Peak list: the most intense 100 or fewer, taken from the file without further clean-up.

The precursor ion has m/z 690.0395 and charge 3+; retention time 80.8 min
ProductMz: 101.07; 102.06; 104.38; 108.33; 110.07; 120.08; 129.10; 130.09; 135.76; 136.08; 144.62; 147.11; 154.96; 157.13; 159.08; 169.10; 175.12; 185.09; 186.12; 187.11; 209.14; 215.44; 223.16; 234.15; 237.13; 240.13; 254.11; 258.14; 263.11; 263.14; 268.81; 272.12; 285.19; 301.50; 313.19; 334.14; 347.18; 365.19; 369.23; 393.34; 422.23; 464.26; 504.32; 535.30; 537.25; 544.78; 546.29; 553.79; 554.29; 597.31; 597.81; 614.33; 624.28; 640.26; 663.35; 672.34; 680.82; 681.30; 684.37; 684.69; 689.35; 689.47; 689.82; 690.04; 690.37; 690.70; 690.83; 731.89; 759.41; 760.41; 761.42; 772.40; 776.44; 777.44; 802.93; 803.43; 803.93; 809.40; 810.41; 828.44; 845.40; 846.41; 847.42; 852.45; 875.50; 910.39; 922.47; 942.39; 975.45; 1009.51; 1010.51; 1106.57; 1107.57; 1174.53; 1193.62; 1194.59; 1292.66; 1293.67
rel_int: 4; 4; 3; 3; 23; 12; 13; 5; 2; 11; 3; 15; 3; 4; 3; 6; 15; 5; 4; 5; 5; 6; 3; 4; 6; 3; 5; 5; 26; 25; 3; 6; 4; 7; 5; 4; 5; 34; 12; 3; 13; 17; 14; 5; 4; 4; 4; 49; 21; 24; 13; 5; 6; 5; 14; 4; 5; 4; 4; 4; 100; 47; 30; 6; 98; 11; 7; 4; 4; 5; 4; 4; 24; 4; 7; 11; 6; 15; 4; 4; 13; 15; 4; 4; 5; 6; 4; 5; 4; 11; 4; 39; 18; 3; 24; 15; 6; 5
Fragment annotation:
* 147.11 = y1
* 234.15 = y2
* 422.23 = y4
* 537.25 = y5
* 624.28 = y6
* 809.40 = y7
* 922.47 = y8
* 1009.51 = y9
* 1106.57 = y10
* 553.79 = y10^2
* 1193.62 = y11
* 597.31 = y11^2
* 1292.66 = y12
* 731.89 = y14^2
* 802.93 = y16^2
* 852.45 = y17^2
* 614.33 = y18^3
* 365.19 = b3
* 464.26 = b4
* 535.30 = b5
* 663.35 = b7
* 776.44 = b8
* 875.50 = b9
* 129.10 = y1-18
* 130.09 = y1-17
* 544.78 = y10-18^2
* 347.18 = b3-18
* 759.41 = b8-17
* 684.37 = p-17^3
* 690.04 = p^3
* 169.10 = internal VS-18
* 185.09 = internal SP
* 187.11 = internal VS
* 209.14 = internal HV-28
* 237.13 = internal HV
* 254.11 = internal SPS-18
* 272.12 = internal SPS
* 313.19 = internal AAGL
* 110.07 = immonium H
* 554.29 = y10^2 iso1
* 597.81 = y11^2 iso1
* 777.44 = b8 iso1
* 803.43 = y16^2 iso1
* 803.93 = y16^2 iso2
* 1010.51 = y9 iso1
* 1107.57 = y10 iso1
Rank 1: LNHVAAGLVSPSLK(+57.02)SDTSSK (prob. 75%)
Neutral mass: 2067.097 Da

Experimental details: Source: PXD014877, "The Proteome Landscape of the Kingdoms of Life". A survey of the proteomes of about 100 taxonomically diverse organisms from all kingdoms of life (bacteria, archaea, protists, fungi, plants, animals), measured with one standardized workflow using a microstructured chromatography column. Eukaryotic digests were split into 8 high-pH reversed-phase fractions, while prokaryotes were measured as single runs. The data are used to compare proteome composition across species and to train peptide property prediction. The digest was prepared with trypsin. Note that the data were acquired on Q Exactive with HCD fragmentation.